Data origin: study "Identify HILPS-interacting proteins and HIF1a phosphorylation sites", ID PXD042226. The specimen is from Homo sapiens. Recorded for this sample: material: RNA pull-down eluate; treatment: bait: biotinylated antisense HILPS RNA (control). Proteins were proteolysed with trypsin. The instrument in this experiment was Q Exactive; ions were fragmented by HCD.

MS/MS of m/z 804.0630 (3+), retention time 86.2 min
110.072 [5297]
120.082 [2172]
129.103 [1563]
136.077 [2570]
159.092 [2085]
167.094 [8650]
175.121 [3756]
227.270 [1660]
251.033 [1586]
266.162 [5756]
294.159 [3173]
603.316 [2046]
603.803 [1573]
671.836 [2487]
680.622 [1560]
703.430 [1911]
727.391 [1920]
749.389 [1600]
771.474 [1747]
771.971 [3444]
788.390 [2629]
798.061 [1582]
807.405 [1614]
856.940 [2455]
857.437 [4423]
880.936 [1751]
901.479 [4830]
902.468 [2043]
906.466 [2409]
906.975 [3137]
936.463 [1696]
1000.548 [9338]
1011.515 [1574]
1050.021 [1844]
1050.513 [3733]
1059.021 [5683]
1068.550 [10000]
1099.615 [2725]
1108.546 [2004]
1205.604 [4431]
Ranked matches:
#1 H[Carbamidomethyl]VEVQVFGDHHGNAVYLFER: 0.75
#2 [Carbamidomethyl]-HVEVQVFGDHHGNAVYLFER: 0.15
The fragments leave the site open.
Source protein: Methylcrotonoyl-CoA carboxylase subunit alpha, mitochondrial (MCCC1, Q96RQ3)
Position in protein: 255-274
Assigned peaks for the leading candidate: {"110.07": "immonium H", "120.08": "immonium F", "136.08": "immonium Y", "167.09": "a1", "175.12": "y1", "266.16": "a2", "294.16": "b2", "603.32": "y10^2+", "671.84": "y11^2+", "727.39": "y5", "749.39": "b6", "798.06": "precursor-H2O^3+", "880.94": "y15^2+", "936.46": "b8-NH3", "1011.52": "y8", "1050.02": "y18-H2O^2+", "1050.51": "b9-H2O", "1059.02": "y18^2+", "1068.55": "y9", "1108.55": "y19^2+", "1205.60": "y10"}